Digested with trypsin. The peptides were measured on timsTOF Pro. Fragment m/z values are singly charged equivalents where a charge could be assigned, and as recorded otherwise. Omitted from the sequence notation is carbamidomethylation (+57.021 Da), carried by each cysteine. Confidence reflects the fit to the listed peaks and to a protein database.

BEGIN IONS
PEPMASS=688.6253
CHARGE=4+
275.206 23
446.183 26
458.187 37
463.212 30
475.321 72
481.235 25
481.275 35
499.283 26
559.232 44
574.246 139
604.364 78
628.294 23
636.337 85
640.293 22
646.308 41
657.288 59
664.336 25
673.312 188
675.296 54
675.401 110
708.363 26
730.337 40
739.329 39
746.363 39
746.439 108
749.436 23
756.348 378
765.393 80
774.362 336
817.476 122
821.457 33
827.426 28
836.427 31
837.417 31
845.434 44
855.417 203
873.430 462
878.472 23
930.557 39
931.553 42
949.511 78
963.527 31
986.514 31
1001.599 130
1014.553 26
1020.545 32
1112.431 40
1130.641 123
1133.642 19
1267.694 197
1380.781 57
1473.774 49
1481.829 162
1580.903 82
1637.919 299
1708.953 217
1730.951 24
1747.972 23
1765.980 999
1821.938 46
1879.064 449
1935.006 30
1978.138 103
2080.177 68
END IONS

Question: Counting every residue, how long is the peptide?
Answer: It has 27 residues.

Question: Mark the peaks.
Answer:
| m/z | ion |
|---|---|
| 275.206 | y2+ +KK |
| 475.321 | y4+ +SL |
| 604.364 | y5+ +E |
| 675.401 | y6+ +A |
| 746.439 | y7+ +A |
| 817.476 | y8+ +A |
| 930.557 | y9+ +L |
| 1001.599 | y10+ +A |
| 1130.641 | y11+ +E |
| 1267.694 | y12+ +H |
| 1380.781 | y13+ +L |
| 1481.829 | y14+ +T |
| 1580.903 | y15+ +V |
| 1637.919 | y16+ +G |
| 1708.953 | y17+ +A |
| 1765.980 | y18+ +G |
| 1879.064 | y19+ +I |
| 1978.138 | y20+ +V |
| 446.183 | b4+ |
| 574.246 | b5+ +Q |
| 673.312 | b6+ +V |
| 774.362 | b7+ +T |
| 873.430 | b8+ +V |
| 986.514 | b9+ +I |
| 1821.938 | b18+ |
| 1935.006 | b19+ +L |
| 1747.972 | y18-H2O+ |
| 756.348 | b7-H2O+ |
| 855.417 | b8-H2O+ |
| 746.363 | a7+ |
| 845.434 | a8+ |
| 458.187 | internal DDQV |
| 931.553 | y9+ M+1 |

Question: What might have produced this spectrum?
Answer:
1) SKDDQVTVIGAGVTLHEALAAAESLKK, 99%

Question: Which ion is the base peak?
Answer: m/z 1765.980 is y18+: the last 18 residues (GAGVTLHEALAAAESLKK), charge 1+.

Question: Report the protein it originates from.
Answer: Transketolase (Tkt, P40142), residues 498 to 524.

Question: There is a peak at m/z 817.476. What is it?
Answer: The identity of the m/z 817.476 peak is y8+: the last 8 residues (AAAESLKK), charge 1+.